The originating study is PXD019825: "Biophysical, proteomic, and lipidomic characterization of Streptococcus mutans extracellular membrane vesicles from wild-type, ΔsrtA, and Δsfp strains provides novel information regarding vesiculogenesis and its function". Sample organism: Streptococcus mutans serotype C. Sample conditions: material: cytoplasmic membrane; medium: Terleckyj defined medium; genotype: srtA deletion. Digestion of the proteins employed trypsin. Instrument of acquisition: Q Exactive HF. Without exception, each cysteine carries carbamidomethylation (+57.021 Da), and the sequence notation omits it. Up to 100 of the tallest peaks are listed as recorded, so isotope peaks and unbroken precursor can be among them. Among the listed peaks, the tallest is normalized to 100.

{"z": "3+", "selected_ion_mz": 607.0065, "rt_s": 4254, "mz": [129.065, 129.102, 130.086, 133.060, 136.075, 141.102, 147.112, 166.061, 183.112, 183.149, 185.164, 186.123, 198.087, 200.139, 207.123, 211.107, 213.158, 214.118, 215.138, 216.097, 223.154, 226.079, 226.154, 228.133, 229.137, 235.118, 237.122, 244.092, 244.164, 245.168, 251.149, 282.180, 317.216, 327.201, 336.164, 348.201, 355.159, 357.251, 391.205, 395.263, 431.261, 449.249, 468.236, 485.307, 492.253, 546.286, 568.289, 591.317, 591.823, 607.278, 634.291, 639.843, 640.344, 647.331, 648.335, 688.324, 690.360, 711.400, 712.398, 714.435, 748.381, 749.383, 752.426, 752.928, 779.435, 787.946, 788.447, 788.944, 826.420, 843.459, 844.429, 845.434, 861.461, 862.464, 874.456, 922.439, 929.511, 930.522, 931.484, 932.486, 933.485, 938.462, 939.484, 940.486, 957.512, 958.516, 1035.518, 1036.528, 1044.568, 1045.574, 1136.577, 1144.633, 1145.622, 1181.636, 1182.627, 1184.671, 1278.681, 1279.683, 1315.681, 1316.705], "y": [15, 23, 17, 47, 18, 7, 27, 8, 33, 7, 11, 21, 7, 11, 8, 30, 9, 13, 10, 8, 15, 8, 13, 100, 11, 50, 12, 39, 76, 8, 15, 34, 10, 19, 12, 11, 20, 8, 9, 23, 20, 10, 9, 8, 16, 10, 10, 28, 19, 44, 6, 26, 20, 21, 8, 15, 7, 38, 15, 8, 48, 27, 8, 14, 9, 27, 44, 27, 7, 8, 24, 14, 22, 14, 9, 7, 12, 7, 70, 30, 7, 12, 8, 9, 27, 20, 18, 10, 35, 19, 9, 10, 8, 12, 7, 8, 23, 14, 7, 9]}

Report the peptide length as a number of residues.
The peptide has 16 residues.

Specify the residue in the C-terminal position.
Residue: lysine (K).

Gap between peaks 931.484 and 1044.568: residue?
It works out to 113.084, which fits leucine or isoleucine (L/I) (residue mass 113.084).

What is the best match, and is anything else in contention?
LNVITPHIGYPEQLPK [99%]

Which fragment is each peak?
228.13 (b2), 244.16 (y2), 931.48 (y8), 711.40 (y6), 1044.57 (y9), 211.11 (b2-NH3), 932.49 (y8 iso1), 591.32 (y10++), 147.11 (y1), 639.84 (y11++), 129.10 (y1-H2O), 1278.68 (y11), 355.16 (int(PEQ)), 640.34 (y11++ iso1), 327.20 (b3), 591.82 (y10++ iso1), 1045.57 (y9 iso1), 136.08 (Y immonium), 130.09 (y1-NH3), 712.40 (y6 iso1), 1279.68 (y11 iso1), 226.15 (y2-H2O), 1181.64 (y10), 336.16 (int(TPH)), 348.20 (int(PHI)), 200.14 (a2), 229.14 (b2 iso1), 449.25 (int(ITPH)), 568.29 (int(PHIGY)), 874.46 (y7), 1316.71 (b12-H2O), 245.17 (y2 iso1), 357.25 (y3), 485.31 (y4), 690.36 (y12++), 933.49 (y8 iso2)

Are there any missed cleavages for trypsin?
Count: 0.

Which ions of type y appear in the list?
y1, y2, y3, y4, y6, y7, y8, y9, y10, y11 and y12.

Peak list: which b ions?
b2 and b3.

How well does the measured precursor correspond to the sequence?
Computed m/z 607.0086, giving -3.5 ppm error.